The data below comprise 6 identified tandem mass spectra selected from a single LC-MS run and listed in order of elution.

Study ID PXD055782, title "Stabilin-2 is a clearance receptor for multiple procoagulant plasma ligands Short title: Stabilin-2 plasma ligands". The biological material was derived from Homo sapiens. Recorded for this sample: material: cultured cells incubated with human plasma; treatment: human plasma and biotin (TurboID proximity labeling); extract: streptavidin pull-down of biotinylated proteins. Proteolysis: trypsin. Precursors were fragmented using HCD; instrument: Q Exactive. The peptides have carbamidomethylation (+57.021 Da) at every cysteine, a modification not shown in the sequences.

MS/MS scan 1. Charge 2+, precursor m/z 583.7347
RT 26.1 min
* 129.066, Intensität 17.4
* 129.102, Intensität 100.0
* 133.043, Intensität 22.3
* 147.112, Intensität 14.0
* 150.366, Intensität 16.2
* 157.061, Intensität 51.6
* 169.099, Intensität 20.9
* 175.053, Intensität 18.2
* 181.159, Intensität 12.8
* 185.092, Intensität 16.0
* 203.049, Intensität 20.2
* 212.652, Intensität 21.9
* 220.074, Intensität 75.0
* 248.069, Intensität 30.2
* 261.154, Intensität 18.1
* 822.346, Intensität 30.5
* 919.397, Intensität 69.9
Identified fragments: 129.102 = y1-18, 220.074 = a2, 919.397 = y8, 822.346 = y7, 248.069 = b2, 133.043 = a1, 261.154 = y2, 185.092 = int(SP), 147.112 = y1
First choice: CSPSTEDENK
Confidence: 0.90
Modifications: only the fixed ones
Theoretical neutral mass: 1165.4557 Da
Error: -0.8 ppm
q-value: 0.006
Precursor neutral mass: 1165.455 Da

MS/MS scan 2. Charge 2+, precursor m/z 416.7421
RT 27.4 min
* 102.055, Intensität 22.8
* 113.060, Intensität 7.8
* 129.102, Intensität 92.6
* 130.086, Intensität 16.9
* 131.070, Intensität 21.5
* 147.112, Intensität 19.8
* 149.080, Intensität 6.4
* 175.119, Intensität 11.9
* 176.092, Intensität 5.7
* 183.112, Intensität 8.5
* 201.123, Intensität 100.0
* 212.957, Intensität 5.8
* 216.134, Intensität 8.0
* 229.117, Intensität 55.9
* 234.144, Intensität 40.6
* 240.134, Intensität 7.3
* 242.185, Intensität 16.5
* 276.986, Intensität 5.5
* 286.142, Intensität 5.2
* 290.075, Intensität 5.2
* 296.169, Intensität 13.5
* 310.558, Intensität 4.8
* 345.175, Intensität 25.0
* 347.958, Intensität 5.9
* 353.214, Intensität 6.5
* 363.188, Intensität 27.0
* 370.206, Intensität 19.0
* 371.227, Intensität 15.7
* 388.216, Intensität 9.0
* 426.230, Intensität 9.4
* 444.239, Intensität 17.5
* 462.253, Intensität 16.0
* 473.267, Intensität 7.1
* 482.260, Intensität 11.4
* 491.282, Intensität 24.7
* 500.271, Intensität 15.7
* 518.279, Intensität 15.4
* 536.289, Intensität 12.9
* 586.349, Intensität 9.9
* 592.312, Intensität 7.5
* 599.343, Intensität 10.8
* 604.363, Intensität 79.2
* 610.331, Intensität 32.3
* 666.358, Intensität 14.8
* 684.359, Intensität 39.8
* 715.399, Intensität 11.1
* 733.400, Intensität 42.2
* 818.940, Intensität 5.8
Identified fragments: 201.123 = a2, 129.102 = y1-18, 604.363 = y5, 229.117 = b2, 733.400 = y6, 234.144 = y2, 363.188 = y3, 345.175 = y3-18, 491.282 = y4, 102.055 = Imm-E, 147.112 = y1, 130.086 = y1-17, 242.185 = int(LK), 500.271 = int(ELKE), 371.227 = int(ELK), 715.399 = y6-18, 599.343 = b5, 586.349 = y5-18, 216.134 = y2-18, 473.267 = y4-18
First choice: VELKESK
Confidence: 0.99
Modifications: none
Theoretical neutral mass: 831.4702 Da
Error: -0.6 ppm
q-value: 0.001
Precursor neutral mass: 831.470 Da

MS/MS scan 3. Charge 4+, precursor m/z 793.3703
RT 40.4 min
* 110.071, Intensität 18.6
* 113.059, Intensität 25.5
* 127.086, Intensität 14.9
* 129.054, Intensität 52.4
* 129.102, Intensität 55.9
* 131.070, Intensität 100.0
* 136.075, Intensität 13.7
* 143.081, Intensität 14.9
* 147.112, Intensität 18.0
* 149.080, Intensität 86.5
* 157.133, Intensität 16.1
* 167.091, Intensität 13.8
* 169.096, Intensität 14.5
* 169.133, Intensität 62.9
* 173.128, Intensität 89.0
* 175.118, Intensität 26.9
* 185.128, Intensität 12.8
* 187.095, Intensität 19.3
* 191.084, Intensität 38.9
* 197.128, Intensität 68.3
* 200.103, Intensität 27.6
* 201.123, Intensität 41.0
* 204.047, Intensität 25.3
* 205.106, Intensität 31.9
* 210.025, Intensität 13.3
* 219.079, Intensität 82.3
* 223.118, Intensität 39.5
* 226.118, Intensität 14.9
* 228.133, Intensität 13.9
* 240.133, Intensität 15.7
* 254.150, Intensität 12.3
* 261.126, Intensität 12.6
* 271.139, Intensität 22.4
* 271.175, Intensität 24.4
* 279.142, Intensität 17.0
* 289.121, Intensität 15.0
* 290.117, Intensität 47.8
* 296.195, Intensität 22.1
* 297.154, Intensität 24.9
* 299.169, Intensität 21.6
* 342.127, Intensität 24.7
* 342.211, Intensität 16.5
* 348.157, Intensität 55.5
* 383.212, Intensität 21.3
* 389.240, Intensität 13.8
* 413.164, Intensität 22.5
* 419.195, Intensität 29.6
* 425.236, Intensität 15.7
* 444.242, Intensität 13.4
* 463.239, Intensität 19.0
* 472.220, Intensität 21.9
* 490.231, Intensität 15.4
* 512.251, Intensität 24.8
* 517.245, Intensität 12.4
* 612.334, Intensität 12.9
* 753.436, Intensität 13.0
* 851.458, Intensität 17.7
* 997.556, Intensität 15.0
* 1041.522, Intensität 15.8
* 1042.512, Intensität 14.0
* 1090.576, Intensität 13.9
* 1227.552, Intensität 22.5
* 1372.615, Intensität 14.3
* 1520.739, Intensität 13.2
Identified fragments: 173.128 = a2, 348.157 = b3, 290.117 = int(M(ox)AA), 201.123 = b2, 419.195 = b4, 200.103 = int(AAG), 175.118 = y1, 512.251 = y4, 1227.552 = y21^2, 271.139 = int(AAAG), 296.195 = int(VPV), 472.220 = b5-18, 299.169 = int(AAGV), 383.212 = y3, 110.071 = Imm-H, 1041.522 = y8, 425.236 = int(PVVE), 490.231 = b5, 228.133 = int(AGV), 136.075 = Imm-Y, 753.436 = y6, 254.150 = int(GVP)
First choice: SIM(ox)AAAGVPVVEGYHGEDQSDQCLKEHAR
Confidence: 0.90
Modifications: oxidation on M3
Theoretical neutral mass: 3169.4557 Da
Error: -1.1 ppm
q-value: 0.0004
Precursor neutral mass: 3169.452 Da

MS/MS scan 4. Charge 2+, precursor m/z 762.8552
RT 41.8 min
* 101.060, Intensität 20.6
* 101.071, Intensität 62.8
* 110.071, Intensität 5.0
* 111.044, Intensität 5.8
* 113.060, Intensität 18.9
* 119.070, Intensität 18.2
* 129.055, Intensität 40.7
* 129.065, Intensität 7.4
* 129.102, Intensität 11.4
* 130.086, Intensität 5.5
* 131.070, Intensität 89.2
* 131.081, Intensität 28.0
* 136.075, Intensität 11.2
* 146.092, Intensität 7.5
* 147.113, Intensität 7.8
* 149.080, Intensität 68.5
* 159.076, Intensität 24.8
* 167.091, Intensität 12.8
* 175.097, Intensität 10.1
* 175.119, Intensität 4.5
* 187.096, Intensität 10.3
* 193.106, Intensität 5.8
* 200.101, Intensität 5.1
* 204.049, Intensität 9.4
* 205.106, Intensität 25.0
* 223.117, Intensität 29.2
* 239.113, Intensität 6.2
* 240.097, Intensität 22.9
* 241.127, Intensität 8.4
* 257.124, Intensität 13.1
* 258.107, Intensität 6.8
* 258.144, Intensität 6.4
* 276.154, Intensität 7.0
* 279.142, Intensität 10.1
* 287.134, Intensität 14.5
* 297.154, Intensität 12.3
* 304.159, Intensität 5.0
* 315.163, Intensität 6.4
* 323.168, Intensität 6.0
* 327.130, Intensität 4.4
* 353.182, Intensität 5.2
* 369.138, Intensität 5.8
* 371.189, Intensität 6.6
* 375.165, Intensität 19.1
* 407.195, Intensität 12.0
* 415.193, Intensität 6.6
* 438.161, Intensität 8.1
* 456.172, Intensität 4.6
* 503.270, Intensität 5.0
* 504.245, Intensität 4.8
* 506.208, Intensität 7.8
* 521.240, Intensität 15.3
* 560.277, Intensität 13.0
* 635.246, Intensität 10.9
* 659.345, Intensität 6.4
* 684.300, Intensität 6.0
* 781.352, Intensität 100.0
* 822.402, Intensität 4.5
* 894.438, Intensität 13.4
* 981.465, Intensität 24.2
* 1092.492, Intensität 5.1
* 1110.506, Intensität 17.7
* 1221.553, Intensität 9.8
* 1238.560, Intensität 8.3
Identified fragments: 781.352 = y6, 101.071 = Imm-Q, 131.081 = a2, 159.076 = b2, 981.465 = y8, 375.165 = int(PYN), 1110.506 = y9, 521.240 = y4, 287.134 = b3, 894.438 = y7, 407.195 = y3, 129.102 = y1-18, 136.075 = Imm-Y, 635.246 = int(PYNME), 1221.553 = y10-17, 1238.560 = y10, 506.208 = int(PYNM), 147.113 = y1, 276.154 = y2, 415.193 = b4, 258.144 = y2-18, 684.300 = y5, 130.086 = y1-17, 1092.492 = y9-18
First choice: SAQQESLPYNMEK
Confidence: 0.99
Modifications: none
Theoretical neutral mass: 1523.6926 Da
Error: +2.1 ppm
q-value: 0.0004
Precursor neutral mass: 1523.696 Da

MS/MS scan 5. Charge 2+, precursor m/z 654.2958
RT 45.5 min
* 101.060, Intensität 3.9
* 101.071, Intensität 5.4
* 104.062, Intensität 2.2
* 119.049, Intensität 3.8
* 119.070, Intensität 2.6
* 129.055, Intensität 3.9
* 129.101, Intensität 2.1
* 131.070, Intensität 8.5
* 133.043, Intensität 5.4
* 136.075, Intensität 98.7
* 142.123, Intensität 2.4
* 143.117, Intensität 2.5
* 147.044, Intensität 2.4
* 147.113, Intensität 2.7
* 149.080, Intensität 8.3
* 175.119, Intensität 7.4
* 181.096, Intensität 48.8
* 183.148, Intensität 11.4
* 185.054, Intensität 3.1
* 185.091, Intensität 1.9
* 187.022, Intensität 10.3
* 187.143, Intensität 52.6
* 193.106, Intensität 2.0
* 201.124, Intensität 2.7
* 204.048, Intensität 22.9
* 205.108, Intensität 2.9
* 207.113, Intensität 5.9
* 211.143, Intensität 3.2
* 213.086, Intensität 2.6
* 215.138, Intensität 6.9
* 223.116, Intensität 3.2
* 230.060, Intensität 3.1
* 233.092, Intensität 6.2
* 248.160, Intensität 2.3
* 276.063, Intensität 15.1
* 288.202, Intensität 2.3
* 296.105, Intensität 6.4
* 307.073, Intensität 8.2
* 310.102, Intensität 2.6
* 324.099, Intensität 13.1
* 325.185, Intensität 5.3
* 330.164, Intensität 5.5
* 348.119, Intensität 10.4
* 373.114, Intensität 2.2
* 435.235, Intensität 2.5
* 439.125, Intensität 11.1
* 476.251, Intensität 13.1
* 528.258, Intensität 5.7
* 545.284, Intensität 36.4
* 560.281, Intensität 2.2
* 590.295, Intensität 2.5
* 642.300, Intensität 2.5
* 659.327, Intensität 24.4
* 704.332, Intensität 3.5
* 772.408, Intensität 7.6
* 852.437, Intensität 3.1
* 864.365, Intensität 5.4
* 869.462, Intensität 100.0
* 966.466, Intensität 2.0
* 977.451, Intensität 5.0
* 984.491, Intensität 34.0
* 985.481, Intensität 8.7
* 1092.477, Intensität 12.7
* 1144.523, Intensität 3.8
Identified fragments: 869.462 = y7, 136.075 = Imm-Y, 545.284 = y4, 984.491 = y8, 659.327 = y5, 276.063 = int(CD), 324.099 = b2, 183.148 = int(PI-28), 439.125 = b3, 772.408 = y6, 175.119 = y1, 296.105 = a2, 528.258 = y4-17, 330.164 = y5^2, 133.043 = Imm-C(cam), 325.185 = int(PIN), 1144.523 = y9, 211.143 = int(PI), 852.437 = y7-17, 213.086 = int(DP), 642.300 = y5-17, 435.235 = y7^2, 288.202 = y2, 373.114 = int(CDP), 185.091 = int(DP-28)
First choice: YCDPINPCLR
Confidence: 0.99
Modifications: only the fixed ones
Theoretical neutral mass: 1306.5798 Da
Error: -2.1 ppm
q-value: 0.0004
Precursor neutral mass: 1306.577 Da

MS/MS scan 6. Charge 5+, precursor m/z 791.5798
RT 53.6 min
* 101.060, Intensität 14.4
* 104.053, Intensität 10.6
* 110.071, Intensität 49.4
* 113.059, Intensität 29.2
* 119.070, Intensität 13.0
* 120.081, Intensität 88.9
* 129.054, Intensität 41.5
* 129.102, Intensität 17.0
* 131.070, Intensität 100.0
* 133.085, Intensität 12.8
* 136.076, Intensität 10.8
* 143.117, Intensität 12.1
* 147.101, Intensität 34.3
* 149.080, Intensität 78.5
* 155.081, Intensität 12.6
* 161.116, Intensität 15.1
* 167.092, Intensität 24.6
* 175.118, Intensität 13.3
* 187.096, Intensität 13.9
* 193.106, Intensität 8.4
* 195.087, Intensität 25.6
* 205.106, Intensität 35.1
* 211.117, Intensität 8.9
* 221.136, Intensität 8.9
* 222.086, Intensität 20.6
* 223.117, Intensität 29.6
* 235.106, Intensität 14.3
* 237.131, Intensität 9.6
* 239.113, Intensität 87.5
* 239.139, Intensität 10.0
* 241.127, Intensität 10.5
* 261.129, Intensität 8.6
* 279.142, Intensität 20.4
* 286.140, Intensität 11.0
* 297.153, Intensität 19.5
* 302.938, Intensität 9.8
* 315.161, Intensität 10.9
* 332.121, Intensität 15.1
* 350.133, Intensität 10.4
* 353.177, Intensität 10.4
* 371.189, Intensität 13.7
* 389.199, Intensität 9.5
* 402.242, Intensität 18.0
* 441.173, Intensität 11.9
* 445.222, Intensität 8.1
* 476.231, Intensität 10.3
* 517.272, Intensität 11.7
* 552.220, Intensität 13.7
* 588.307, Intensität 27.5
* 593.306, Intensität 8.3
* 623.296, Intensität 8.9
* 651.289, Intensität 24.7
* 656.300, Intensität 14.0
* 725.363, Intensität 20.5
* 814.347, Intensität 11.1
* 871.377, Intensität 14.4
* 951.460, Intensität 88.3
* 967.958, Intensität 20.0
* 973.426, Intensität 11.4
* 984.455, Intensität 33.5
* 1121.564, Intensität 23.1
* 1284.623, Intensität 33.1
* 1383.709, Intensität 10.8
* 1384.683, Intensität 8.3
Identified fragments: 120.081 = Imm-F, 951.460 = y8, 239.113 = b2, 110.071 = Imm-H, 1284.623 = y11, 588.307 = y5, 651.289 = int(PGMEHV), 1121.564 = y10, 725.363 = y6, 967.958 = y17^2, 402.242 = y3, 332.121 = int(DFS-18), 235.106 = int(FS), 656.300 = b6, 552.220 = int(PGMEH), 175.118 = y1, 155.081 = int(GP), 441.173 = b4, 517.272 = y4, 973.426 = b9, 286.140 = y5-17^2, 1383.709 = y12, 136.076 = Imm-Y, 104.053 = Imm-M, 350.133 = int(DFS), 476.231 = y8^2, 237.131 = int(HV), 211.117 = a2
First choice: THSDSKPYGPMSVGLDFSLPGMEHVYGIPEHADNLR
Confidence: 0.90
Modifications: none
Theoretical neutral mass: 3952.8513 Da
Error: +2.9 ppm
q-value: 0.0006
Precursor neutral mass: 3952.863 Da